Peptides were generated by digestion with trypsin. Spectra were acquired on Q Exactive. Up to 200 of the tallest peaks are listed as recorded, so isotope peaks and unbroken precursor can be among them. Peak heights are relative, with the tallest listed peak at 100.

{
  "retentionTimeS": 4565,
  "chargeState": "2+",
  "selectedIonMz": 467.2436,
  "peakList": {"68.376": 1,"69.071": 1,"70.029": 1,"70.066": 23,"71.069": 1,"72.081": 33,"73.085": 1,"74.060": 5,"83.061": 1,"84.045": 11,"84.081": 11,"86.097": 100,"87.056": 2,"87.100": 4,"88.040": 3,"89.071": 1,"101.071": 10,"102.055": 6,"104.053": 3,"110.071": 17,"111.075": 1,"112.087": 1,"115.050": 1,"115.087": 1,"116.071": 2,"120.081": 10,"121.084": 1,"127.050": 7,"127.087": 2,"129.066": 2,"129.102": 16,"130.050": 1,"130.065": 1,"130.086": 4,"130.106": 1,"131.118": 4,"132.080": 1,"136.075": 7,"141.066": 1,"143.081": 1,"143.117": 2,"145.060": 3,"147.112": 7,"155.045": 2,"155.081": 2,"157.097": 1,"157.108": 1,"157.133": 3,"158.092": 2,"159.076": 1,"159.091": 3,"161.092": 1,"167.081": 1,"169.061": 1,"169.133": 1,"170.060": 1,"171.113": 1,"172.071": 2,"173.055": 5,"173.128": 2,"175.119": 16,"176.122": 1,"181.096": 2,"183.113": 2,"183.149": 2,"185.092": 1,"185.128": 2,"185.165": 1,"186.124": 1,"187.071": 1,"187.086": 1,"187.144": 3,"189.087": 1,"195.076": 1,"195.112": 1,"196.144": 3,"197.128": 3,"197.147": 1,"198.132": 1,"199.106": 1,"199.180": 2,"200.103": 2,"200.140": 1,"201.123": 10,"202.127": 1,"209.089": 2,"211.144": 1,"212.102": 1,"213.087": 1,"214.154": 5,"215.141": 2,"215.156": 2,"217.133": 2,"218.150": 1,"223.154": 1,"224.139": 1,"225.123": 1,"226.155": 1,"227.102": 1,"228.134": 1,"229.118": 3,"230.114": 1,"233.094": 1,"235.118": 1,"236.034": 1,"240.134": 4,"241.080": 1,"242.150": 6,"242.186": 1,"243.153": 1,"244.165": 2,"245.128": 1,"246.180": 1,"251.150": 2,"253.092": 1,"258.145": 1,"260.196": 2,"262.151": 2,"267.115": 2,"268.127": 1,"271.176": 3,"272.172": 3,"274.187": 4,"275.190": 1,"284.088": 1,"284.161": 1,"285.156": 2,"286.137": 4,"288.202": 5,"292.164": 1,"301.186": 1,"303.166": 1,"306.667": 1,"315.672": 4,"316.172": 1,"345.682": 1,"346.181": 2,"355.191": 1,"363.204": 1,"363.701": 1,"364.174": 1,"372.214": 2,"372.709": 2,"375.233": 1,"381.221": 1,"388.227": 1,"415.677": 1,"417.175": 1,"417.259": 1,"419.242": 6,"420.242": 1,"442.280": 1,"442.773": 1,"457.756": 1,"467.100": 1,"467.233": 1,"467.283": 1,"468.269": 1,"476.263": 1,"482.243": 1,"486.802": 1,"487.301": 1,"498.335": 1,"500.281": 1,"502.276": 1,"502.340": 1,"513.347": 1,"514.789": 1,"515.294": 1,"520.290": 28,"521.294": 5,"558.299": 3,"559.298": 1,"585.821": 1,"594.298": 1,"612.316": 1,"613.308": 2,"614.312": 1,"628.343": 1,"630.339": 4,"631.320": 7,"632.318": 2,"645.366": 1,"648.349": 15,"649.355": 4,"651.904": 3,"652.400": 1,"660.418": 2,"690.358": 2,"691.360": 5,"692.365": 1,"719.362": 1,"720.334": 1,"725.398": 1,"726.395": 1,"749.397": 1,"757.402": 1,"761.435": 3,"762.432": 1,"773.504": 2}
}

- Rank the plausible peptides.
  GDLQTMLR
Confidence: 0.99

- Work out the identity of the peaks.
  y1 = 175.119, y2 = 288.202, y3 = 419.242, y4 = 520.290, y5 = 648.349, y6 = 761.435, y6²⁺ = 381.221, b2 = 173.055, b3 = 286.137, y1-H2O = 157.108, y1-NH3 = 158.092, y2-NH3 = 271.176, y4-H2O = 502.276, y5-H2O = 630.339, y5-NH3 = 631.320, y5-H2O²⁺ = 315.672, y6-H2O²⁺ = 372.214, y6-NH3²⁺ = 372.709, b2-H2O = 155.045, b3-H2O = 268.127, a2 = 145.060, a3 = 258.145, int DL-CO = 201.123, int QT-H2O = 212.102, int LQ-CO = 214.154, int DL = 229.118, int QT = 230.114, int TM = 233.094, int LQ = 242.150, int TML = 346.181, Imm-T = 74.060, Imm-Q-NH3 = 84.045, Imm-L/I = 86.097, Imm-D = 88.040, Imm-Q = 101.071, Imm-M = 104.053, Imm-R-NH3 = 112.087, Imm-L/I iso1 = 87.100, y1 iso1 = 176.122, int DL-CO iso1 = 202.127, int LQ iso1 = 243.153, y5-H2O²⁺ iso1 = 316.172, y3 iso1 = 420.242, y4 iso1 = 521.294, y5-NH3 iso1 = 632.318, y5 iso1 = 649.355, y6 iso1 = 762.432

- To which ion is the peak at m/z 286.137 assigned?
  Ion: b3. m/z: 286.137. Corresponds to the first 3 residues (GDL), charge 1+.

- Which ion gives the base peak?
  Ion: Imm-L/I. m/z: 86.097. Corresponds to the immonium ion of leucine or isoleucine.